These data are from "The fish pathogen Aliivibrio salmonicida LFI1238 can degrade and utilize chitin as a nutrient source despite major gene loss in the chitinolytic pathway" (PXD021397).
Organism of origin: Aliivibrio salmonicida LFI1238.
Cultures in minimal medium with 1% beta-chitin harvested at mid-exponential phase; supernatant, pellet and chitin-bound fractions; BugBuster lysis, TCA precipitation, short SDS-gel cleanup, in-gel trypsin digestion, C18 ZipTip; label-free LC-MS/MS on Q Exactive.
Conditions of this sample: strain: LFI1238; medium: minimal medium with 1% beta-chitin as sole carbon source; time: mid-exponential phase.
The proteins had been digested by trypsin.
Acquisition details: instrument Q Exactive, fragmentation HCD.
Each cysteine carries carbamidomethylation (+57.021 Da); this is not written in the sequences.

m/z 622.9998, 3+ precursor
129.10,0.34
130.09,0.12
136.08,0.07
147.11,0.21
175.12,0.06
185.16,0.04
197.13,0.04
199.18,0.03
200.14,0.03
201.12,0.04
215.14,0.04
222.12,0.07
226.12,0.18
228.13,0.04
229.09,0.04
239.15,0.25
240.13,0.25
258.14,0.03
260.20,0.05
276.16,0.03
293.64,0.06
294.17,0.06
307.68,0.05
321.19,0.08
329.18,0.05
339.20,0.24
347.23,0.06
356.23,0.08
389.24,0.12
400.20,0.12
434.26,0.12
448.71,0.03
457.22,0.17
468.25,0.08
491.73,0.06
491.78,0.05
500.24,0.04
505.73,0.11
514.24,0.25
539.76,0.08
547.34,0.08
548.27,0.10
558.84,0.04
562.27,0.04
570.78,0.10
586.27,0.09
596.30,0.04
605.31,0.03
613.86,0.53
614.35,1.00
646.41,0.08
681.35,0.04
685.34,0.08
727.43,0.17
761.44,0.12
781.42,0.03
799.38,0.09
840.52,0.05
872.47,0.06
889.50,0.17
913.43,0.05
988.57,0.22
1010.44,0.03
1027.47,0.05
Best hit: HRYEVNNNLLPQLEK, 99%
PTMs: none | Molecular formula: C82H131N25O25 | Precursor mass error: +1.5 ppm | Explained intensity: 57% | Bond coverage: 11 of 14 | Source protein: CTP synthase (pyrG, B6EKL9) | Position in protein: 469-483 | Taxon: Aliivibrio salmonicida | Observed mass: 1865.978 Da | Order taken from the database: H1-R2, Y3-E4, P11-Q12
Assignments:
129.10,0.34 y1-H2O
130.09,0.12 y1-NH3
136.08,0.07 Imm-Y
147.11,0.21 y1
175.12,0.06 ?
185.16,0.04 ?
197.13,0.04 ?
199.18,0.03 ?
200.14,0.03 internal NL-CO
201.12,0.04 ?
215.14,0.04 ?
222.12,0.07 ?
226.12,0.18 internal PQ
228.13,0.04 internal NL
229.09,0.04 internal NN
239.15,0.25 ?
240.13,0.25 ?
258.14,0.03 y2-H2O
260.20,0.05 ?
276.16,0.03 y2
293.64,0.06 b4^2+
294.17,0.06 b2
307.68,0.05 y5^2+
321.19,0.08 ?
329.18,0.05 ?
339.20,0.24 internal LPQ
347.23,0.06 ?
356.23,0.08 ?
389.24,0.12 y3
400.20,0.12 b6^2+
434.26,0.12 ?
448.71,0.03 b7-NH3^2+
457.22,0.17 b7^2+
468.25,0.08 internal PQLE
491.73,0.06 ?
491.78,0.05 ?
500.24,0.04 ?
505.73,0.11 b8-NH3^2+
514.24,0.25 b8^2+
539.76,0.08 ?
547.34,0.08 ?
548.27,0.10 ?
558.84,0.04 ?
562.27,0.04 b9-NH3^2+
570.78,0.10 b9^2+
586.27,0.09 b4
596.30,0.04 ?
605.31,0.03 ?
613.86,0.53 ?
614.35,1.00 y5
646.41,0.08 ?
681.35,0.04 ?
685.34,0.08 b5
727.43,0.17 y6
761.44,0.12 ?
781.42,0.03 ?
799.38,0.09 b6
840.52,0.05 y7
872.47,0.06 ?
889.50,0.17 ?
913.43,0.05 b7
988.57,0.22 ?
1010.44,0.03 b8-NH3
1027.47,0.05 b8